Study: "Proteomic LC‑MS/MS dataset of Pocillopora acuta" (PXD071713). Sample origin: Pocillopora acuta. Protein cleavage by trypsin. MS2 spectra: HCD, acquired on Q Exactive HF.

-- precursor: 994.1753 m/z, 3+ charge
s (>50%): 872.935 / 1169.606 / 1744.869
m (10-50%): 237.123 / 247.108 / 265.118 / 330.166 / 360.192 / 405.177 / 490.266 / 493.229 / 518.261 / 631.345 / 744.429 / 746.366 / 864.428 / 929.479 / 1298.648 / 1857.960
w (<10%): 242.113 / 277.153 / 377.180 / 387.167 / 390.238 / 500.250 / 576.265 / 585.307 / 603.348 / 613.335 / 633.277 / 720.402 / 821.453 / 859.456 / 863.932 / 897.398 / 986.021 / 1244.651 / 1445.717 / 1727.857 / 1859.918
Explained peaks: a(2) = 237.123; int PGS = 242.113; b(2)-H2O = 247.108; b(2) = 265.118; int YL = 277.153; int TLD = 330.166; b(3)-H2O = 360.192; int YLI = 390.238; int PGSY = 405.177; b(4) = 493.229; int PGSYL = 518.261; int PTTFE = 576.265; y(10) 2+ = 585.307; int PGSYLI = 631.345; y(6) = 720.402; y(7) = 821.453; y(15)-H2O 2+ = 863.932; y(15)-NH3 2+ = 864.428; y(15) 2+ = 872.935; b(8) = 897.398; y(16) 2+ = 929.479; y(17) 2+ = 986.021; y(10) = 1169.606; y(22) 2+ = 1244.651; y(11) = 1298.648; y(12) = 1445.717; y(15) = 1744.869; y(16) = 1857.960
Putative peptide: YTLDPGSYLIIPTTFEPNHTGEFIVR
Assignment confidence: very likely
PTMs: none
Intensity explained: 84%
Cleavages seen: 11 of 25
Observed mass: 2979.504 Da
Residues the ladder does not order: Y1-T2, L3-D4, P5-Y8, P12-T14, P17-H19, G21-R26